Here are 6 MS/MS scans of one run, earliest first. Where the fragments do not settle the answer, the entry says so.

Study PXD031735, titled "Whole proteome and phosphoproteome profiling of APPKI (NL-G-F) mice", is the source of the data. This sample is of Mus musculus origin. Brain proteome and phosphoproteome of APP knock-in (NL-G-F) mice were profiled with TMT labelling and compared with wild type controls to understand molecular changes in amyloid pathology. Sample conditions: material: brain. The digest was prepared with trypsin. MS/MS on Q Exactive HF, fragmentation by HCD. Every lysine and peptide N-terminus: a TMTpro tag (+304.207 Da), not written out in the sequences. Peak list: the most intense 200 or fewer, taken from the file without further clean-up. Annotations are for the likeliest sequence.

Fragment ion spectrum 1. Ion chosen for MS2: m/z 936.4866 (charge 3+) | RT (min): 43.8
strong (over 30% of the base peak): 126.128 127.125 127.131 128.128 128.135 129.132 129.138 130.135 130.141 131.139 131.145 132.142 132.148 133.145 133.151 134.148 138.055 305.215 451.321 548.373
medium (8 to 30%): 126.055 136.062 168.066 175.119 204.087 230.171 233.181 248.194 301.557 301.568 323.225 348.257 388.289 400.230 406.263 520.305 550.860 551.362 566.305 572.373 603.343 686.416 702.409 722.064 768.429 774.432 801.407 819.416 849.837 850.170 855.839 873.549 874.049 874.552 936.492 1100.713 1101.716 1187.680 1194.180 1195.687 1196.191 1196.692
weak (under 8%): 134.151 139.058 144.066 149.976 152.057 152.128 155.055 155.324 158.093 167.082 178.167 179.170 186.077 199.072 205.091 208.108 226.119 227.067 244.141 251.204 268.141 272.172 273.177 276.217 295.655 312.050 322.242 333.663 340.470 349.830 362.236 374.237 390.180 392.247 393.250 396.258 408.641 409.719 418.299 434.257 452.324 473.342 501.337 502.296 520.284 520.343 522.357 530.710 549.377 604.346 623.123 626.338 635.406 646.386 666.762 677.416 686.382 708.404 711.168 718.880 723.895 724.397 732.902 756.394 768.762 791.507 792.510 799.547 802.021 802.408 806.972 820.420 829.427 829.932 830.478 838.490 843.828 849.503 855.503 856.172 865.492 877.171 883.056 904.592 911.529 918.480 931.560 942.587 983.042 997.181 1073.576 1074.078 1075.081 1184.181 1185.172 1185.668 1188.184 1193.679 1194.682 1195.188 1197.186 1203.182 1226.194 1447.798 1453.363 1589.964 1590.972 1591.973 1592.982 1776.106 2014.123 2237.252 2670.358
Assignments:
reporter 126.13
reporter 127.13
reporter 127.13
reporter 128.13
reporter 128.14
reporter 129.13
reporter 129.14
reporter 130.14
reporter 130.14
reporter 131.14
reporter 131.15
reporter 132.14
reporter 132.15
reporter 133.15
reporter 133.15
reporter 134.15
reporter 134.15
intact tag 305.22
y4++ 396.26
b1+ 406.26
y1+ 451.32
y1+ iso1 452.32
b2-H2O+ 502.30
b2+ 520.31
y2+ 548.37
y2+ iso1 549.38
y7++ 550.86
y7++ iso1 551.36
b3-H3PO4+ 603.34
b3-H3PO4+ iso1 604.35
y4+ 791.51
y4+ iso1 792.51
y9-NH3++ 802.02
y11-H3PO4++ 873.55
y11-H3PO4++ iso1 874.05
y11-H3PO4++ iso2 874.55
y5+ 904.59
y7+ 1100.71
y7+ iso1 1101.72
Match: TNT[Phospho]M[Oxidation]N[Deamidated]GS[Phospho]KSPVISRPK via the M+1 peak, probability 0.65 or TNT[Phospho]M[Oxidation]NGSKS[Phospho]PVISRPK via the M+2 peak, probability 0.20

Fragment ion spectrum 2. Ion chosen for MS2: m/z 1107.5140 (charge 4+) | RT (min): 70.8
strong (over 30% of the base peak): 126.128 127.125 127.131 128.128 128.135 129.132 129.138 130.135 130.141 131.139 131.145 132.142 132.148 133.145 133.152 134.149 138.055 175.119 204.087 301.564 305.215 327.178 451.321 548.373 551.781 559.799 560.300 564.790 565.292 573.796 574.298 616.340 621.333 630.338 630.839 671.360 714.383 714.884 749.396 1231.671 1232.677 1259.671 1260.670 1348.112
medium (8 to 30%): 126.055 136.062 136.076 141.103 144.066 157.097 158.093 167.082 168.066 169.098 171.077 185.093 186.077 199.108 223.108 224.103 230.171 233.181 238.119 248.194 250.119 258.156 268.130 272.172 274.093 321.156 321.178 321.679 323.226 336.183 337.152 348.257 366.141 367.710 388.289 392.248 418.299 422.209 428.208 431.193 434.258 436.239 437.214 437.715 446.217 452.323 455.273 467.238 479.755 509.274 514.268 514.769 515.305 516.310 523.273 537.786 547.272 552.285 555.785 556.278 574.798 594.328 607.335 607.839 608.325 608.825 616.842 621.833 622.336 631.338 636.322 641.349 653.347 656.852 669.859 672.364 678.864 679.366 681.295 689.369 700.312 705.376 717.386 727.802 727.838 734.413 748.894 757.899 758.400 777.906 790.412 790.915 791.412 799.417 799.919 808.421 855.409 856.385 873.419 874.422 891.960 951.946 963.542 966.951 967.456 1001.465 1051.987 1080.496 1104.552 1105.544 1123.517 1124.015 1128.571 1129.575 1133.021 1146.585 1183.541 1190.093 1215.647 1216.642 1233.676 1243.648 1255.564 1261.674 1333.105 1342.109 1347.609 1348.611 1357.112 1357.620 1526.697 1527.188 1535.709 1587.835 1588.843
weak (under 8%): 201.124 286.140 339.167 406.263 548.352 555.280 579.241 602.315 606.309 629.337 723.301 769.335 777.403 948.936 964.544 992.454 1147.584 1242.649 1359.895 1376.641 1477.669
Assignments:
reporter 126.13
reporter 127.13
reporter 127.13
reporter 128.13
reporter 128.14
reporter 129.13
reporter 129.14
reporter 130.14
reporter 130.14
reporter 131.14
reporter 131.15
reporter 132.14
reporter 132.15
reporter 133.15
reporter 133.15
reporter 134.15
immonium Y 136.08
y1-NH3+ 158.09
y1+ 175.12
y4++ 258.16
int. STP-H2O 268.13
int. STP 286.14
intact tag 305.22
y6-H3PO4++ 336.18
b4++ 367.71
b1+ 392.25
b5++ 436.24
y8-H3PO4++ 437.21
y8-H3PO4++ iso1 437.72
b6++ 479.76
b7-H2O++ 514.27
b7-H2O++ iso1 514.77
y4+ 515.31
y4+ iso1 516.31
b7++ 523.27
b2+ 548.35
b8-H2O++ 564.79
b8-H2O++ iso1 565.29
b8++ 573.80
b8++ iso1 574.30
b8++ iso2 574.80
b9-H2O++ 621.33
b9-H2O++ iso1 621.83
b9-H2O++ iso2 622.34
b9++ 630.34
b9++ iso1 630.84
b9++ iso2 631.34
b10-H2O++ 669.86
y6-H3PO4+ 671.36
y6-H3PO4+ iso1 672.36
b10++ 678.86
b10++ iso1 679.37
b11-H2O++ 705.38
b11++ 714.38
b11++ iso1 714.88
b4-NH3+ 717.39
b4+ 734.41
b12-H2O++ 748.89
b12-H2O++ iso1 749.40
b12++ 757.90
b12++ iso1 758.40
y6+ 769.34
b13-H2O++ 799.42
b13-H2O++ iso1 799.92
b13++ 808.42
y8-H3PO4+ 873.42
y8-H3PO4+ iso1 874.42
b15-NH3++ 891.96
b19++ 1104.55
b8-H2O+ 1128.57
b8-H2O+ iso1 1129.58
b8+ 1146.59
b8+ iso1 1147.58
a9+ 1231.67
a9+ iso1 1232.68
a9+ iso2 1233.68
b9-NH3+ 1242.65
b9-NH3+ iso1 1243.65
b9+ 1259.67
b9+ iso1 1260.67
b9+ iso2 1261.67
Match: SRGEHSSTLPASTPSYTSGTSPTSLSSLEEDSDSS[Phospho]PSRR via the M+2 peak, probability 0.75 or SRGEHSSTLPASTPSYTSGTSPTSLSSLEEDSDS[Phospho]SPSRR via the M+2 peak, probability 0.10

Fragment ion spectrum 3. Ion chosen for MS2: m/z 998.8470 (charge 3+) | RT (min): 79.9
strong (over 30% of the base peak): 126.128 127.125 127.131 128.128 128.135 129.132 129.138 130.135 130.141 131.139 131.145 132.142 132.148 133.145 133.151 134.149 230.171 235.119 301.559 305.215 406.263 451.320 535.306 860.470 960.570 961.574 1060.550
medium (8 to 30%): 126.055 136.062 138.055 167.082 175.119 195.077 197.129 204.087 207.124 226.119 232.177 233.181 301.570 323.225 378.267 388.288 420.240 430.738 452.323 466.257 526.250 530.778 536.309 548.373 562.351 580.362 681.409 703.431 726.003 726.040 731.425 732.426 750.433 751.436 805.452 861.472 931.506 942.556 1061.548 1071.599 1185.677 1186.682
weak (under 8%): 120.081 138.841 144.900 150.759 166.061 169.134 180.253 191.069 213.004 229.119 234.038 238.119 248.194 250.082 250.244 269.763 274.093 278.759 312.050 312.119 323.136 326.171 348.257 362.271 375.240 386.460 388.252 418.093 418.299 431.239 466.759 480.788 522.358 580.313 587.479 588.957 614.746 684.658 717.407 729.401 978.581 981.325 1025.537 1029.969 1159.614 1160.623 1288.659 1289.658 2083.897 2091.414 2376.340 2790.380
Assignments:
reporter 126.13
reporter 127.13
reporter 127.13
reporter 128.13
reporter 128.14
reporter 129.13
reporter 129.14
reporter 130.14
reporter 130.14
reporter 131.14
reporter 131.15
reporter 132.14
reporter 132.15
reporter 133.15
reporter 133.15
reporter 134.15
intact tag 305.22
int. EPV 326.17
a1+ 378.27
b1+ 406.26
y1+ 451.32
y1+ iso1 452.32
y6-H3PO4++ 480.79
int. PVEAE 526.25
b2+ 535.31
b2+ iso1 536.31
y2-H2O+ 562.35
y2+ 580.36
y3+ 681.41
a4+ 703.43
b4+ 731.43
b4+ iso1 732.43
y4-H3PO4+ 750.43
y4-H3PO4+ iso1 751.44
b5+ 860.47
b5+ iso1 861.47
b6+ 931.51
y6-H3PO4+ 960.57
y6-H3PO4+ iso1 961.57
b7+ 1060.55
b7+ iso1 1061.55
b8+ 1159.61
b8+ iso1 1160.62
y8-H3PO4+ 1185.68
y8-H3PO4+ iso1 1186.68
b9+ 1288.66
b9+ iso1 1289.66
Match: TEPVEAEVESTPHPQPLS[Phospho]TEK via the M+1 peak, probability 0.90
Matched intensity: 71%

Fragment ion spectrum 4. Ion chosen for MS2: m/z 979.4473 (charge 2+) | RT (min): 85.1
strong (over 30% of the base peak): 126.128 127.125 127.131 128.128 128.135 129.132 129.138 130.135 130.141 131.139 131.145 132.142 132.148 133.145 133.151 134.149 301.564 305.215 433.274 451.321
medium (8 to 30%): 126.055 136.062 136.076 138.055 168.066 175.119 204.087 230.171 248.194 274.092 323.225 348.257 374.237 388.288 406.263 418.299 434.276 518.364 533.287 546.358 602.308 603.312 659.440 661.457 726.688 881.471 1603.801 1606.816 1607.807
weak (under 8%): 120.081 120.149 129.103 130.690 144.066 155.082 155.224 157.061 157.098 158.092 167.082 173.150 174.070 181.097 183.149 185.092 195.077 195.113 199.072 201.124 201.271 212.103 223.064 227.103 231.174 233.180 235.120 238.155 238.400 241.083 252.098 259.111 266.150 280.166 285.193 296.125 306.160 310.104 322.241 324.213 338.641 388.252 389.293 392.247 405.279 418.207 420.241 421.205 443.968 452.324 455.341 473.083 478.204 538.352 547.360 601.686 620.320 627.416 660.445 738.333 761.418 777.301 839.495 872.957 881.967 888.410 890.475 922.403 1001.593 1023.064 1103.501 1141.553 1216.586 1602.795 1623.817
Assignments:
reporter 126.13
reporter 127.13
reporter 127.13
reporter 128.13
reporter 128.14
reporter 129.13
reporter 129.14
reporter 130.14
reporter 130.14
reporter 131.14
reporter 131.15
reporter 132.14
reporter 132.15
reporter 133.15
reporter 133.15
reporter 134.15
y1-NH3+ 158.09
y1+ 175.12
intact tag 305.22
y2+ 306.16
a1+ 405.28
b1+ 433.27
b1+ iso1 434.28
a2+ 518.36
y4+ 533.29
b2+ 546.36
b2+ iso1 547.36
y5-H2O+ 602.31
y5-H2O+ iso1 603.31
y5+ 620.32
b3+ 659.44
b3+ iso1 660.45
Match: QILS[Phospho]QS[Phospho]TDSLNMR via the M+1 peak, probability 0.20 or QILS[Phospho]QSTDS[Phospho]LNMR via the M+1 peak, probability 0.20 or QILS[Phospho]QST[Phospho]DSLNMR via the M+1 peak, probability 0.15 or QILSQS[Phospho]TDS[Phospho]LNMR via the M+1 peak, probability 0.10

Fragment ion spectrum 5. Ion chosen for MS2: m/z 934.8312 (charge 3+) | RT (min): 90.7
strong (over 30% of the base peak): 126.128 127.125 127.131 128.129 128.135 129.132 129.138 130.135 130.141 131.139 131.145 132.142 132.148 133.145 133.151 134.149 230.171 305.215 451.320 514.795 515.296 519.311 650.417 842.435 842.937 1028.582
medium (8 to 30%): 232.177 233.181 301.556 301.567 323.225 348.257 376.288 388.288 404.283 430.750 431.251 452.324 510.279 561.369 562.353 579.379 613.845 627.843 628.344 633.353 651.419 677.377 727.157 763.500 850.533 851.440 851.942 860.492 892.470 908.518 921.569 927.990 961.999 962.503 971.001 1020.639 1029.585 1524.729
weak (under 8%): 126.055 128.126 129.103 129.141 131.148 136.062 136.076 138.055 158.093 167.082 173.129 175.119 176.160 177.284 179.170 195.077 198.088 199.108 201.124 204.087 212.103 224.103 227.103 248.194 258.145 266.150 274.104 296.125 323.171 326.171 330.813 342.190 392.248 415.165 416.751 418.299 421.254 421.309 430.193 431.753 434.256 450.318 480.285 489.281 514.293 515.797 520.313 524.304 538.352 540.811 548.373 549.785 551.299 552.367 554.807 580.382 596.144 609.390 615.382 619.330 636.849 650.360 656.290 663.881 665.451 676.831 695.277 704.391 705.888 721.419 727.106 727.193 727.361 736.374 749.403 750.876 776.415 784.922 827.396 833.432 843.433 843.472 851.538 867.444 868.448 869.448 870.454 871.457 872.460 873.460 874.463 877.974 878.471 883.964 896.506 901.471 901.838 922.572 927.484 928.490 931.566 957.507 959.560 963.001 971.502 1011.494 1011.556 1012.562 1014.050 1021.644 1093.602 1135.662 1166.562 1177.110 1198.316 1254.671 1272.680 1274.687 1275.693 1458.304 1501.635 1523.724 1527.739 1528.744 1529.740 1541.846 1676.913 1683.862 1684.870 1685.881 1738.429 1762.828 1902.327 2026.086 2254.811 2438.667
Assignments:
reporter 126.13
reporter 127.13
reporter 127.13
reporter 128.13
reporter 128.13
reporter 128.14
reporter 129.13
reporter 129.14
reporter 129.14
reporter 130.14
reporter 130.14
reporter 131.14
reporter 131.15
reporter 131.15
reporter 132.14
reporter 132.15
reporter 133.15
reporter 133.15
reporter 134.15
int. SI-CO 173.13
int. PE-CO 199.11
int. SI 201.12
int. PE 227.10
int. VAS 258.15
int. SAD 274.10
intact tag 305.22
int. PEV 326.17
int. NAR 342.19
a1+ 376.29
b1+ 404.28
b5++ 430.75
b5++ iso1 431.25
b5++ iso2 431.75
y1+ 451.32
y1+ iso1 452.32
b6++ 480.29
b7-H3PO4++ 514.80
b7-H3PO4++ iso1 515.30
b7-H3PO4++ iso2 515.80
b2+ 519.31
b2+ iso1 520.31
y2-H2O+ 561.37
y2-NH3+ 562.35
y2+ 579.38
y2+ iso1 580.38
b9-H3PO4++ 627.84
b9-H3PO4++ iso1 628.34
b3+ 633.35
y3+ 650.42
y3+ iso1 651.42
b9++ 676.83
b10-H3PO4++ 677.38
b4+ 704.39
b11-H3PO4++ 705.89
b12-H3PO4++ 749.40
y4+ 763.50
b13-H3PO4++ 784.92
b14-H3PO4++ 842.44
b14-H3PO4++ iso1 842.94
b14-H3PO4++ iso2 843.43
b5-NH3+ 843.47
y5+ 850.53
y5+ iso1 851.54
b5+ 860.49
precursor-H3PO4+++ 901.84
y6+ 921.57
y6+ iso1 922.57
b16-H3PO4++ 927.48
b16-H3PO4++ iso1 927.99
b16-H3PO4++ iso2 928.49
a6+ 931.57
b6+ 959.56
b17-H3PO4++ 971.00
b17-H3PO4++ iso1 971.50
y7+ 1020.64
y7+ iso1 1021.64
b7-H3PO4+ 1028.58
b7-H3PO4+ iso1 1029.59
y8+ 1135.66
b9-H3PO4+ 1254.67
b14-H3PO4+ 1683.86
b14-H3PO4+ iso1 1684.87
b14-H3PO4+ iso2 1685.88
Match: VDNARVS[Phospho]PEVGSADVASIAQK via the M+1 peak, probability 0.99
Matched intensity: 76%

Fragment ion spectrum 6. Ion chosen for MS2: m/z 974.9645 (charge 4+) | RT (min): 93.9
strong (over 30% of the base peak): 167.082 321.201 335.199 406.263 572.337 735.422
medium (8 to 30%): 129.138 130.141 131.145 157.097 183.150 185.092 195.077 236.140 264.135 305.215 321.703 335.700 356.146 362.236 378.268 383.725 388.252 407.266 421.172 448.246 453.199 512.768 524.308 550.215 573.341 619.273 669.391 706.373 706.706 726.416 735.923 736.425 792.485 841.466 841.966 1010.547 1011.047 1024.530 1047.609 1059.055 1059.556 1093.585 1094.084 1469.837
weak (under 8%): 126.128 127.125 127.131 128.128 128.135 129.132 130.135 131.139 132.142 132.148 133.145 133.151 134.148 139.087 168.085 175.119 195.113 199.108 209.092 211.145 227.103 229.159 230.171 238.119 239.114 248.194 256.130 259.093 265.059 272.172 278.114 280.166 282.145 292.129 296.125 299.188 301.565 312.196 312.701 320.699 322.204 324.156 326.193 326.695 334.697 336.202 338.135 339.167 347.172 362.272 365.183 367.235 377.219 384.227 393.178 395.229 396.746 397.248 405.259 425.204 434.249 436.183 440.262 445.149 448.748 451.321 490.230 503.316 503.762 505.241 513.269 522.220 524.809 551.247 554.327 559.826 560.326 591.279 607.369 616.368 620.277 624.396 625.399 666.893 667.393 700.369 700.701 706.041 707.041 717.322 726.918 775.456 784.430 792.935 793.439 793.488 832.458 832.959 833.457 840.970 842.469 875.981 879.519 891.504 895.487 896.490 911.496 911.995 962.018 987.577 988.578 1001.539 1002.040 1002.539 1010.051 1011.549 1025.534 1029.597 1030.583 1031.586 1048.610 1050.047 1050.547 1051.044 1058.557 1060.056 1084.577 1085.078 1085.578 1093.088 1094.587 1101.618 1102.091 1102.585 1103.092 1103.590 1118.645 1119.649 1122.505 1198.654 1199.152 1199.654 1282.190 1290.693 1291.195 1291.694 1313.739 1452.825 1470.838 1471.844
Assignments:
reporter 126.13
reporter 127.13
reporter 127.13
reporter 128.13
reporter 128.14
reporter 129.13
reporter 129.14
reporter 130.14
reporter 130.14
reporter 131.14
reporter 131.15
reporter 132.14
reporter 132.15
reporter 133.15
reporter 133.15
reporter 134.15
y1+ 175.12
int. PAS-H2O 238.12
int. PAS 256.13
int. PSP-H2O 264.14
y2+ 272.17
int. PSP 282.15
intact tag 305.22
int. PPE 324.16
int. PEE-H2O 338.14
int. PEE 356.15
a1+ 378.27
int. PSPL 395.23
y7++ 396.75
y7++ iso1 397.25
b1+ 406.26
b1+ iso1 407.27
y8++ 440.26
int. PPEE 453.20
b2+ 503.32
y10++ 524.31
y10++ iso1 524.81
y11++ 559.83
y11++ iso1 560.33
b3-H3PO4+ 572.34
b3-H3PO4+ iso1 573.34
y5-NH3+ 607.37
y12++ 616.37
y5+ 624.40
y5+ iso1 625.40
y13++ 666.89
y13++ iso1 667.39
b4-H3PO4+ 669.39
y14-H2O++ 726.42
y14-H2O++ iso1 726.92
y14++ 735.42
y14++ iso1 735.92
y14++ iso2 736.43
y7-NH3+ 775.46
y7+ 792.49
y7+ iso1 793.49
y16-NH3++ 832.46
y16-NH3++ iso1 832.96
y16-NH3++ iso2 833.46
y16++ 840.97
y8+ 879.52
b6-H3PO4+ 895.49
b6-H3PO4+ iso1 896.49
y20-H3PO4++ 1010.05
b7-H3PO4+ 1024.53
b7-H3PO4+ iso1 1025.53
y10-H2O+ 1029.60
y10-NH3+ 1030.58
y10-NH3+ iso1 1031.59
y10+ 1047.61
y10+ iso1 1048.61
y11-NH3+ 1101.62
y11+ 1118.65
y11+ iso1 1119.65
b7+ 1122.51
y14+ 1469.84
y14+ iso1 1470.84
y14+ iso2 1471.84
Match: TPS[Phospho]PPEEPSPLPS[Phospho]PTAS[Phospho]PNHTLAPASPAPVRPR, probability 0.40 or TPS[Phospho]PPEEPS[Phospho]PLPSPTAS[Phospho]PNHTLAPASPAPVRPR, probability 0.30 or TPS[Phospho]PPEEPSPLPS[Phospho]PT[Phospho]ASPNHTLAPASPAPVRPR, probability 0.05 or TPS[Phospho]PPEEPS[Phospho]PLPSPT[Phospho]ASPNHTLAPASPAPVRPR, probability 0.05